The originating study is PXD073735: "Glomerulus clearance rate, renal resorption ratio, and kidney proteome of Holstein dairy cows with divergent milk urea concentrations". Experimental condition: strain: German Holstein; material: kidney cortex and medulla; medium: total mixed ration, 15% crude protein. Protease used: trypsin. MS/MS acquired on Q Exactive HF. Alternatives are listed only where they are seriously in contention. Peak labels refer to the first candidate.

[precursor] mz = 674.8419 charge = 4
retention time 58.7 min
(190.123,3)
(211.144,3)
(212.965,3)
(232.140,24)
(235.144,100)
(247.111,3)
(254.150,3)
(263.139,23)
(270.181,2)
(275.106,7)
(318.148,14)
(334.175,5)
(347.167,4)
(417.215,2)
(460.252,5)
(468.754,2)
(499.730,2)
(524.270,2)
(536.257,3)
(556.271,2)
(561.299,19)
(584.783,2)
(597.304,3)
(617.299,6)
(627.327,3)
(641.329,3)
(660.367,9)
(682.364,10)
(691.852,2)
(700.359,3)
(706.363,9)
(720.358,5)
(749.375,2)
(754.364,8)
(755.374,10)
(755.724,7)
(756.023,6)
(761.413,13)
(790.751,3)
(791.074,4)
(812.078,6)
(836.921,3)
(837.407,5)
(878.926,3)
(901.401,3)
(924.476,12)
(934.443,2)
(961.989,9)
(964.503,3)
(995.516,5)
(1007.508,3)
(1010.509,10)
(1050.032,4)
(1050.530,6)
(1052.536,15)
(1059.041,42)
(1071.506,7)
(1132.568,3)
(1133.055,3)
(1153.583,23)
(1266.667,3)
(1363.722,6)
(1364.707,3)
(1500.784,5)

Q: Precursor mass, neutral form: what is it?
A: Multiplying (m/z − 1.00728) by 4 gives a neutral mass of 2695.338 Da.

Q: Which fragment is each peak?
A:
211.14,int. PL
232.14,y(2)
235.14,a(2)
247.11,int. VM(ox)
263.14,b(2)
270.18,int. VAV
318.15,int. AVM(ox)
334.18,b(3)
347.17,y(3)
417.22,int. VAVM(ox)
460.25,y(4)
561.30,y(5)
617.30,int. PPHIGD
660.37,y(6)
682.36,y(13)^2+
706.36,y(20)^3+
755.37,y(21)^3+
761.41,y(7)
812.08,y(23)^3+
836.92,y(16)^2+
924.48,y(8)
961.99,y(18)^2+
995.52,y(9)
1010.51,y(19)^2+
1050.03,y(20)-H2O^2+
1050.53,y(20)-NH3^2+
1052.54,y(10)
1059.04,y(20)^2+
1132.57,y(21)^2+
1153.58,y(11)
1266.67,y(12)
1363.72,y(13)
1500.78,y(14)

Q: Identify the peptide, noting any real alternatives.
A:
1. YVAVM(ox)PPHIGDHPLTGAYTVTLDGR: almost certain, 99%

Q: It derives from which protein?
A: Flavin reductase (NADPH) (BLVRB, P52556), residues 146 to 170.